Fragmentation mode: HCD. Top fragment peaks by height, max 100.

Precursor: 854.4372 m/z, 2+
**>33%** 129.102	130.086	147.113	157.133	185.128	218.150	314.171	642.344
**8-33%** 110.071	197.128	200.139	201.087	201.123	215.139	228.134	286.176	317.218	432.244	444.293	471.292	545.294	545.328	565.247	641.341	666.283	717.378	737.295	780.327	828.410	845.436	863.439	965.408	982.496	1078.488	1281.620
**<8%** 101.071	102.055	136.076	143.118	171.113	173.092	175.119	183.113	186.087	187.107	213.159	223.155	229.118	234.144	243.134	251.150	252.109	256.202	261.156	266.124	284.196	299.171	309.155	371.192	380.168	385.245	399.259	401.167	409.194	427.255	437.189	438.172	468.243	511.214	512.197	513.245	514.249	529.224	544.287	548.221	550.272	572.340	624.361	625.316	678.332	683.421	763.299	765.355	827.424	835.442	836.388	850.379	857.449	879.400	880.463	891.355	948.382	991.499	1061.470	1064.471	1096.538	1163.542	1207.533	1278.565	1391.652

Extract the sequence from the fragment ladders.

The neutral mass is 1706.860 Da for the 2+ precursor at m/z 854.4372.

The y series goes from the C-terminus, and its starting value is water plus a proton (19.018):
y1 147.113: +128.095 = K
y2 218.150: +71.037 = A
y3 317.218: +99.068 = V
y4 432.244: +115.026 = D
y5 545.328: +113.084 = L/I
y7 717.378: +172.050 = tentatively D + G, order unknown
y8 845.436: +128.058 = Q
y9 982.496: +137.060 = H
y10 1096.538: +114.042 = N
y12 1281.620: +185.082 = tentatively A + N, or G + Q, order unknown
Delta (MH+ - last y): 426.25 = an unresolved gap

b series read N-terminus first; origin at a proton (1.007):
b2 185.128: +184.121 = tentatively A + L/I, order unknown
b3 314.171: +129.043 = E
b4 427.255: +113.084 = L/I
b ion 863.439: +436.184 = an unresolved gap
b ion 991.499: +128.060 = Q
b ion 1163.542: +172.043 = tentatively D + G, order unknown
b ion 1391.652: +228.110 = tentatively D + L/I, or E + V, or M + P, order unknown
What remains between the final b ion and the whole peptide (MH+, less water)? 298.20 = an unresolved gap

That gives [184.121]EL[185.082]NHQ[172.043]LDVAK; these steps do not settle the rest. Each L may be isoleucine.

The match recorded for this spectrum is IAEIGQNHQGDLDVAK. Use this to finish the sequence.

184.121 = IA (calculated 184.121)
185.082 = GQ (calculated 185.080)
172.043 = GD (calculated 172.048)
Whole peptide: calculated 1706.859 Da, measured 1706.860.

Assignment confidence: 99%
Peak labels:
imm Q 101.071
imm E 102.055
imm H 110.071
y1-H2O 129.102
y1-NH3 130.086
internal IG-CO 143.118
y1 147.113
a2 157.133
internal IG 171.113
internal AE-CO 173.092
b2 185.128
internal GQ 186.087
y2-H2O 200.139
internal AE 201.087
y2-NH3 201.123
internal EI-CO 215.139
y2 218.150
internal DL 229.118
internal EI 243.134
internal NH 252.109
internal HQ 266.124
a3 286.176
internal IGQ 299.171
b3 314.171
y3 317.218
internal AEIG 371.192
internal QNH 380.168
a4 399.259
internal GDLD 401.167
b4 427.255
y4 432.244
internal GQNH 437.189
internal HQGD 438.172
y5 545.328
y6-H2O 642.344
y7 717.378
y8-H2O 827.424
y8-NH3 828.410
a8 835.442
y8 845.436
b8 863.439
y9 982.496
b9 991.499
y10 1096.538
b11 1163.542
y12 1281.620
b13 1391.652